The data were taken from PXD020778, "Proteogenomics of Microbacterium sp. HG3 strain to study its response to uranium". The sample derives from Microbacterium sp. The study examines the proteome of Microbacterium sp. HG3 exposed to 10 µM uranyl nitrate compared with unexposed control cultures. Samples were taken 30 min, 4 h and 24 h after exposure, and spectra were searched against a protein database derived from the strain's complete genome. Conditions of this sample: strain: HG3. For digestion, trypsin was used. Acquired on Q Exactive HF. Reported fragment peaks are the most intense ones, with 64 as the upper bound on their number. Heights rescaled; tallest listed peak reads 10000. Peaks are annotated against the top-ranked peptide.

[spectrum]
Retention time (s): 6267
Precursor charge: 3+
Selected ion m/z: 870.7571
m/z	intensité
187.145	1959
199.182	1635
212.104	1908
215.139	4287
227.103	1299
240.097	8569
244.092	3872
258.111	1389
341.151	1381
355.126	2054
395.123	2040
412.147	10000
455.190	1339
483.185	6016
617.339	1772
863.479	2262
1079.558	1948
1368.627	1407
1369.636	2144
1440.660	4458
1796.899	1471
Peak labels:
y5: 617.339
y7 +FV: 863.479
y9 +TD: 1079.558
y11 +C[+57.0215]E: 1368.627
b2 +EN: 244.092
y11 isotope: 1369.636
Potential peptides:
- ENDGSVTLLELAC[+57.0215]ETDFVAKNER 60%